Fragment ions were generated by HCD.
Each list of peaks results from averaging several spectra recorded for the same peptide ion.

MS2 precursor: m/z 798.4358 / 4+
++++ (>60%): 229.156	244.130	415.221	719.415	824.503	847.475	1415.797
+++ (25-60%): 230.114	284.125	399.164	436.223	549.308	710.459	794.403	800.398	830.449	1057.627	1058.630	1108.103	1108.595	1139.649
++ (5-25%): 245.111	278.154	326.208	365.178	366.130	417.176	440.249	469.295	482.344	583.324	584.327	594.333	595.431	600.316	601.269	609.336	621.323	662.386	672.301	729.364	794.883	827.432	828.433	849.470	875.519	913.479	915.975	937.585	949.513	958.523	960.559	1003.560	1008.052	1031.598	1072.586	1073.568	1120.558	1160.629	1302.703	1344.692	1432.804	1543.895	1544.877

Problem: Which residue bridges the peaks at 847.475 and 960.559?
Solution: The observed gap, 113.084, agrees with the residue mass of leucine or isoleucine (L/I), 113.084.

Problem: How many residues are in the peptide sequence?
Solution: 29 residues in total.

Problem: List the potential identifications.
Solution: RVLLLDNLSDYIKPGM(ox)SVEAIQGIIASMK
ID confidence: high, 99%

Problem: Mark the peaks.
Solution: y2 at 278.154, int(SDY) at 366.130, y4 at 436.223, b8(2+) at 469.295, b4 at 482.344, y5 at 549.308, b5 at 595.431, y6 at 662.386, b6 at 710.459, y7 at 719.415, b7 at 824.503, y8-NH3 at 830.449, y8 at 847.475, b15(2+) at 849.470, b8 at 937.585, y9 at 960.559, y10 at 1031.598, b10 at 1139.649, y11 at 1160.629, b11 at 1302.703, b12 at 1415.797, b13 at 1543.895, b13+i at 1544.877

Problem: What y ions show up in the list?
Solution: y2, y4, y5, y6, y7, y8, y9, y10 and y11.